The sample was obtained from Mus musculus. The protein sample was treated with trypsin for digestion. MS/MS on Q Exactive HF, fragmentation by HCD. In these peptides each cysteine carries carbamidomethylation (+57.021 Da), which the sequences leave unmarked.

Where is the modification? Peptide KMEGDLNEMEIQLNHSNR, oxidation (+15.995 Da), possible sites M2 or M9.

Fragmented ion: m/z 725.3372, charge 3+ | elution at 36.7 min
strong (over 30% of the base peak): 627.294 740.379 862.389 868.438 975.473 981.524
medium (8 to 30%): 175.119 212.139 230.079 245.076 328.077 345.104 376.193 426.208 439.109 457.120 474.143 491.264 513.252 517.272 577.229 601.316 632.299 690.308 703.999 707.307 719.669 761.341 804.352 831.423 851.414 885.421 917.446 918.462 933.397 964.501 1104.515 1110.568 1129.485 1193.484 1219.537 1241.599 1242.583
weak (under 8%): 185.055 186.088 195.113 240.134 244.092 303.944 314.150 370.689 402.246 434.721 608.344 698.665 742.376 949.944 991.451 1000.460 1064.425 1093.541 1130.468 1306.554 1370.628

The position is M2, as in KM[Oxidation]EGDLNEMEIQLNHSNR. Ion(s) b7 at 804.352, b8 at 933.397 and y10 at 1241.599: match for M2, no match for M9.

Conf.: very high, 99%
Interpreted peaks: [(175.119, "y1 +R"), (376.193, "y3 +SN"), (513.252, "y4 +H"), (627.294, "y5 +N"), (314.150, "y5^2"), (740.379, "y6 +L"), (370.689, "y6^2"), (868.438, "y7 +Q"), (434.721, "y7^2"), (981.524, "y8 +I"), (491.264, "y8^2"), (1110.568, "y9 +E"), (1241.599, "y10 +M"), (1370.628, "y11 +E"), (885.421, "y15^2"), (949.944, "y16^2 +E"), (577.229, "b5"), (690.308, "b6 +L"), (804.352, "b7 +N"), (933.397, "b8 +E"), (1064.425, "b9 +M"), (1193.484, "b10 +E"), (1306.554, "b11 +I"), (1000.460, "b17^2"), (851.414, "y7-NH3"), (426.208, "y7-NH3^2"), (964.501, "y8-NH3"), (1093.541, "y9-NH3"), (212.139, "b2-CH4SO"), (1129.485, "b10-CH4SO"), (991.451, "b17-H2O^2"), (703.999, "precursor-CH4SO^3"), (719.669, "precursor-NH3^3"), (244.092, "internal NE")]
Probable co-eluting peptide: DNDEITEDDNIR (2+), giving b2 230.079, b3 345.104, y3 402.246, b4 474.143, y4 517.272, y5 632.299, y6 761.341, y7 862.389, y8 975.473, y9 1104.515, y10 1219.537